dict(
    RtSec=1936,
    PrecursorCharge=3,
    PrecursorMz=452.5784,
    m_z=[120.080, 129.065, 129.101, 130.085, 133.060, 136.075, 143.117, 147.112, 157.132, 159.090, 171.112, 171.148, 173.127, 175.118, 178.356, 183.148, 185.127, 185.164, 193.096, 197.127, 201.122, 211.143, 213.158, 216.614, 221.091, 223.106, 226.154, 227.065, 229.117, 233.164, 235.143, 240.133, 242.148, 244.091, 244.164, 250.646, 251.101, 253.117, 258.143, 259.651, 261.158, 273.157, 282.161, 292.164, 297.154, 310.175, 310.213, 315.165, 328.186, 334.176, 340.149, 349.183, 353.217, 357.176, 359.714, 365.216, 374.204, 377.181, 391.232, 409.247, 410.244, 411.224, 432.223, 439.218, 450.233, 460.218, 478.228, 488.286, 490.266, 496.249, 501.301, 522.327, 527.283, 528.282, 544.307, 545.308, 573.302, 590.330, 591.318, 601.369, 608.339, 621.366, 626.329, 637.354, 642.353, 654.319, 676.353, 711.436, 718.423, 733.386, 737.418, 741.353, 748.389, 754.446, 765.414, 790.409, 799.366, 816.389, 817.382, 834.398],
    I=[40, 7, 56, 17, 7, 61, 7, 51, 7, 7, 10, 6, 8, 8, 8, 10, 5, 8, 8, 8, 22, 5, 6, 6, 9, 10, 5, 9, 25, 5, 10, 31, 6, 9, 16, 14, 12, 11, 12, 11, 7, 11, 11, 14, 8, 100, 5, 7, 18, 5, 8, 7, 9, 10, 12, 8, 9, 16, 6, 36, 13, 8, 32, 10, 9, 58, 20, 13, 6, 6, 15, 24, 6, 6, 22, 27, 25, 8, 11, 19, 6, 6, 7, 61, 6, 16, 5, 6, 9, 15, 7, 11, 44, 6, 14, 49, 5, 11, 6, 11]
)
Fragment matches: 147.11 (y1) | 310.18 (y2) | 409.25 (y3) | 522.33 (y4) | 637.35 (y5) | 765.41 (y6) | 258.14 (b2) | 315.17 (b3) | 478.23 (b4) | 591.32 (b5) | 834.40 (b7) | 129.10 (y1-18) | 130.09 (y1-17) | 292.16 (y2-18) | 391.23 (y3-18) | 748.39 (y6-17) | 374.20 (y6-18^2) | 240.13 (b2-18) | 297.15 (b3-18) | 460.22 (b4-18) | 573.30 (b5-18) | 816.39 (b7-18) | 450.23 (a4) | 185.16 (int(LV-28)) | 193.10 (int(GY-28)) | 201.12 (int(DL-28)) | 213.16 (int(LV)) | 221.09 (int(GY)) | 229.12 (int(DL)) | 242.15 (int(LQ)) | 244.09 (int(QD)) | 328.19 (int(DLV)) | 334.18 (int(GYL)) | 349.18 (int(KGY)) | 357.18 (int(LQD)) | 136.08 (imm Y)
Call: EKGYLQDLVYK
Assignment confidence: 0.99
Elemental formula: C63H98N14O19 | Theoretical neutral mass: 1354.7133 Da | Precursor mass error: +0.1 ppm | Explained intensity: 54% | Backbone bonds with an ion: 9 of 10 | Order not fixed by the main ion series: E1-K2

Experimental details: Biological source: Arabidopsis thaliana. Label-free proteomics of Arabidopsis seedlings overexpressing AtYchF1 or AtRPS7 in their respective knockdown mutant backgrounds. Lines expressing interaction-deficient mutant forms are included to assess the functional significance of the YchF1–RPS7 interaction, with Columbia wild type as a control. Experimental condition: material: whole seedlings; time: 11 days old. Proteolysis: trypsin. Instrument = Orbitrap Fusion Lumos; fragmentation = HCD.